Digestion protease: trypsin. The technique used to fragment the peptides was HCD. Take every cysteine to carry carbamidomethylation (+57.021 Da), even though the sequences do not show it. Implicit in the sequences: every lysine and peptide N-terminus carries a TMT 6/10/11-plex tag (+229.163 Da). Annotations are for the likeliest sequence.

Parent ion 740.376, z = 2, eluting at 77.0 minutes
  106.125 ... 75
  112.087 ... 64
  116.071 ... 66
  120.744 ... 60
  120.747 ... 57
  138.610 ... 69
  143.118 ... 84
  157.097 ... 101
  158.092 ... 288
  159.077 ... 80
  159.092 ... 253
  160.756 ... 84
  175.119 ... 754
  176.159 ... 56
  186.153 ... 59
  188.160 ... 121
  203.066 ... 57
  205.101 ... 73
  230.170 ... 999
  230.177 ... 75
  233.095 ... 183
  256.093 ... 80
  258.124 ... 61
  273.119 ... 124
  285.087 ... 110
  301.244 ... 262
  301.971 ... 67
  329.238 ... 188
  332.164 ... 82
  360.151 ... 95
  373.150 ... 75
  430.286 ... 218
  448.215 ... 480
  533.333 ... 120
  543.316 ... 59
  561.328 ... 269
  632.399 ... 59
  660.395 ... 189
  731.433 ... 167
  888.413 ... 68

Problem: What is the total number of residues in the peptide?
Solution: Residue count: 11.

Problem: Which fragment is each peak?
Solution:
y1 +R	175.119
y4 +ASD	448.215
b1 +V	329.238
b2 +T	430.286
b3 +M	561.328
b4 +V	660.395
b5 +A	731.433
y1-17	158.092
y2-17	273.119
y3-17	360.151
b3-18	543.316
a1	301.244
a3	533.333
a4	632.399
int. AS	159.077
int. SD	203.066
int. TM-28	205.101
int. TM	233.095
int. AW	258.124
int. TMV	332.164
int. AWD	373.150
immonium R-17	112.087
immonium W	159.092
cleaved tag	230.170

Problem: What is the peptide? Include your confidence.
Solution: VTMVAWDASDR
Reliability: secure

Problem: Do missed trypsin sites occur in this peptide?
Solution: None were missed.